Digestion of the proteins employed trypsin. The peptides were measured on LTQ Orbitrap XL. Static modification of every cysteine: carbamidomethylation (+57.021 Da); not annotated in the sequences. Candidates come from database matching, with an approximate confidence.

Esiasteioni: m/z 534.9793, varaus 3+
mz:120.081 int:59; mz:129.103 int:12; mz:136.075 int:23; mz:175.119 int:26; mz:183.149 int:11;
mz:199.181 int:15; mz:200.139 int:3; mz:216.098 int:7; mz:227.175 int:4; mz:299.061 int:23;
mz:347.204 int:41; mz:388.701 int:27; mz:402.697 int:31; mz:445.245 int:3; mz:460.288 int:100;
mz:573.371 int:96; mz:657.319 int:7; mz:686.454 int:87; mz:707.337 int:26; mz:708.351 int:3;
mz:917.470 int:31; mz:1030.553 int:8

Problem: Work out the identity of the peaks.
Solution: y1 +R = 175.119, y3 +TA = 347.204, y4 +L = 460.288, y5 +I = 573.371, y6 +L = 686.454, b2 +SQ = 216.098, b6 = 707.337, b7++ +P = 402.697, b8 +I = 917.470, b9 +L = 1030.553, internal-IL-CO = 199.181, internal-IL = 227.175, imm F = 120.081

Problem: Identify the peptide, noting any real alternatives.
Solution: SQDKTFPILILTAR (prob. 99%)

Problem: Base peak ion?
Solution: mz=460.288; ion=y4; description=the last 4 residues (LTAR), charge 1+

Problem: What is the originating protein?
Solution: Two component system DNA-binding transcriptional dual regulator (phoP, Q88NM1), residues 68 to 81.